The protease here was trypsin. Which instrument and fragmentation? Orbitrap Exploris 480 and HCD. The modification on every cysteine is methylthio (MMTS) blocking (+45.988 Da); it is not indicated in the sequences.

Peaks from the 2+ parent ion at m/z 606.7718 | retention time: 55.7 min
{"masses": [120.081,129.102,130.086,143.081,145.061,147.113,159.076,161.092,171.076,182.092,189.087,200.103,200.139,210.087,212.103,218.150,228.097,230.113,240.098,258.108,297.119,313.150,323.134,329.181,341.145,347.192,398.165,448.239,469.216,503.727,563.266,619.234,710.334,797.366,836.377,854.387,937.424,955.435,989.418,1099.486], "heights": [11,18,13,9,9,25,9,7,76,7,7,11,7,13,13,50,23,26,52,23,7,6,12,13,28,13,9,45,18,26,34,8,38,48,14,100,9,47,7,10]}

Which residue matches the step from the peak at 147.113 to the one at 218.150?
The gap amounts to 71.037; the matching residue is alanine (A) at residue mass 71.037.

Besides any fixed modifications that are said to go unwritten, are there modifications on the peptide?
Yes, the peptide is modified: acetylation on the N-terminus.

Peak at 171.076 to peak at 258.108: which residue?
Spacing 87.032 -> serine (S), residue mass 87.032.

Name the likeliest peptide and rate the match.
(+42.01)-AGSTGSFDTEAK
Conf.: 99%

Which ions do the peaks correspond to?
854.387 y8; 171.076 b2; 240.098 b3-H2O; 218.150 y2; 797.366 y7; 955.435 y9; 448.239 y4; 710.334 y6; 563.266 y5; 341.145 b4-H2O; 230.113 a3; 147.113 y1; 258.108 b3; 129.102 y1-H2O; 469.216 y9-H2O++; 836.377 y8-H2O; 347.192 y3; 130.086 y1-NH3; 329.181 y3-H2O; 120.081 immonium F; 1099.486 y11; 145.061 int(GS); 159.076 int(TG); 398.165 b5-H2O; 937.424 y9-H2O; 143.081 a2; 161.092 int(ST-CO); 189.087 int(ST); 200.139 y2-H2O

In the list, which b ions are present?
b2 and b3.

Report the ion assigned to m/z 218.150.
The peak at m/z 218.150 is the ion y2, which here means the last 2 residues (AK), charge 1+.

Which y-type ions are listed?
y1, y2, y3, y4, y5, y6, y7, y8, y9 and y11.